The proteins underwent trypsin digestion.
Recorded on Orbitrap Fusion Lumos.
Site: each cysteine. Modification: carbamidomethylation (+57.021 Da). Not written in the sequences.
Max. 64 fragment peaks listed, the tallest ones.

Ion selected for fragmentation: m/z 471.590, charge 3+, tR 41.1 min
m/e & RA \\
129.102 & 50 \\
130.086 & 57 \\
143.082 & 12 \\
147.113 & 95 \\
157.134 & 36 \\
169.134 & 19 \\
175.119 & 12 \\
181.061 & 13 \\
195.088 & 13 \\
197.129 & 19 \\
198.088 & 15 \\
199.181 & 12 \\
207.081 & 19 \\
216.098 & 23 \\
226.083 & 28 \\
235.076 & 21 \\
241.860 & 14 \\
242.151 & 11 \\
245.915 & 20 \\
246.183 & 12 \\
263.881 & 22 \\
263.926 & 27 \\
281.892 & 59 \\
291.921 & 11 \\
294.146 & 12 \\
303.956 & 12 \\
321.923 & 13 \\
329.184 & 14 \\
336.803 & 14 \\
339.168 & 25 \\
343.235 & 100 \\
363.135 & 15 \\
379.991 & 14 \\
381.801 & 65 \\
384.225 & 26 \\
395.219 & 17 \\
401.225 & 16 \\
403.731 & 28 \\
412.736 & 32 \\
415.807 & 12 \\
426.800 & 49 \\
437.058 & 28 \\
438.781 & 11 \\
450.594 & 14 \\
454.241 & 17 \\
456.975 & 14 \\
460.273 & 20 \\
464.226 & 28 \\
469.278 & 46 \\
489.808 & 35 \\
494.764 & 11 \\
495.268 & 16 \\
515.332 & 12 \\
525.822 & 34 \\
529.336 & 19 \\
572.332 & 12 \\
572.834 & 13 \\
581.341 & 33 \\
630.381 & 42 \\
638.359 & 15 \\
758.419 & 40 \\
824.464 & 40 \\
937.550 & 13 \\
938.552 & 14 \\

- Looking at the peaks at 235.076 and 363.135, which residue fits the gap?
  The two peaks differ by 128.059; this matches glutamine (Q), residue mass 128.059.

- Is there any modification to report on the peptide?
  Yes, it has oxidation on M1.

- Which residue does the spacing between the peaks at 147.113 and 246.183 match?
  The two peaks differ by 99.070; this matches valine (V), residue mass 99.068.

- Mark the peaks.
  129.10 y_1-H2O+, 130.09 y_1-NH3+, 147.11 y_1+, 169.13 int. VP-CO, 195.09 int. GH, 197.13 int. VP, 198.09 int. SQ-H2O, 207.08 a_2+, 216.10 int. SQ, 235.08 b_2+, 242.15 int. QL, 246.18 y_2+, 329.18 int. SQL, 343.24 y_3+, 363.14 b_3+, 384.23 y_7++, 403.73 y_8-H2O++, 412.74 y_8++, 460.27 y_9-H2O++, 469.28 y_9++, 525.82 y_10++, 529.34 y_5+, 581.34 y_11-NH3++, 630.38 y_6+, 824.46 y_8+, 937.55 y_9+, 938.55 y_9+ isotope

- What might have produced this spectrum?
  M(ox)SQLLGHTSVPVK (99%)

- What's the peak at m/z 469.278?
  It is y_9++ at m/z 469.278: the last 9 residues (LGHTSVPVK), charge 2+.